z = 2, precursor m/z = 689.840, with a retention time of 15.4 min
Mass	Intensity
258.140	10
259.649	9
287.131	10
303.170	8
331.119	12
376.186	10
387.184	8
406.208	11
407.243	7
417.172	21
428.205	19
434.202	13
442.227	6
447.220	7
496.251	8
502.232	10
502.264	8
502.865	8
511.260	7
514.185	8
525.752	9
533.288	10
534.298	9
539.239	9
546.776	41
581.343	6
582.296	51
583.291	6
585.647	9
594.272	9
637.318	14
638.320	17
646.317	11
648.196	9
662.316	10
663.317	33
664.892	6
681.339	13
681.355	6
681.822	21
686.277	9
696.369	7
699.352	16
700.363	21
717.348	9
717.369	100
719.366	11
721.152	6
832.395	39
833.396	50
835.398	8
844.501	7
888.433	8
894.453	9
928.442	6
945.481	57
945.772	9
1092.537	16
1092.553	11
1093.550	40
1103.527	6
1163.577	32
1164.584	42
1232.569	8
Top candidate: SQAFLDPSKEEK (confident)
Modified residues: none; Elemental formula: C60H95N15O22; Calculated mass: 1377.6776 Da; Matched intensity: 52%; Bond coverage: 9 of 11; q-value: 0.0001; Neutral mass: 1377.665 Da; Residues the ladder does not order: P7-S8, K9-E10
Peak labels:
- 717.37: y6
- 945.48: y8
- 582.30: y10++
- 1164.58: y10 iso1
- 546.78: y9++
- 832.40: y7
- 1163.58: y10
- 417.17: b4-NH3
- 699.35: y6-H2O
- 637.32: y11-H2O++
- 434.20: b4
- 646.32: y11++
- 1092.55: y9
- 258.14: y2-H2O
- 662.32: b6
- 376.19: internal FLD
- 287.13: b3
- 533.29: y4
- 1232.57: b11
- 387.18: y3-H2O
- 447.22: internal AFLD
- 1103.53: b10
- 928.44: y8-NH3
- 442.23: internal PSKE

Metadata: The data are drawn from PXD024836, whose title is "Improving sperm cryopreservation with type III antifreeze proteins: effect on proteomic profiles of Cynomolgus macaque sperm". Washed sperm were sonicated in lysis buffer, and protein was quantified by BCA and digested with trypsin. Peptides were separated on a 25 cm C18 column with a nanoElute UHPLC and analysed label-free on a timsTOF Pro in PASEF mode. The sample: organism: Macaca fascicularis; material: sperm. Protein digestion was performed with trypsin. What were the spectra measured on? timsTOF Pro.